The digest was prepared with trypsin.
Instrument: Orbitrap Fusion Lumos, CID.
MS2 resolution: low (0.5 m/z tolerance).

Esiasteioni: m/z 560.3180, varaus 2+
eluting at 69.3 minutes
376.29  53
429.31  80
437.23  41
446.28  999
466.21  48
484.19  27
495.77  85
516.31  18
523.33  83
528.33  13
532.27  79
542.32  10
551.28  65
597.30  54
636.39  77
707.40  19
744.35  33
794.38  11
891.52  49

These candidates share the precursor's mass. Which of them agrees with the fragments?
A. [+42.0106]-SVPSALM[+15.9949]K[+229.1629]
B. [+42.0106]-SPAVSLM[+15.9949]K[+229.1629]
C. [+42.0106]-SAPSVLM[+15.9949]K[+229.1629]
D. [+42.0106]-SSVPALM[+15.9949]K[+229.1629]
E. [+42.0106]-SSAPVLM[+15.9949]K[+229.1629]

Answer: A

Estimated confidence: very high
Annotation: 376.29: y1, 437.23: y6-H2O^2+, 446.28: y6^2+, 466.21: b5-H2O, 484.19: b5, 495.77: y7^2+, 523.33: y2, 551.28: prec-H2O^2+, 597.30: b6, 636.39: y3, 707.40: y4, 744.35: b7, 891.52: y6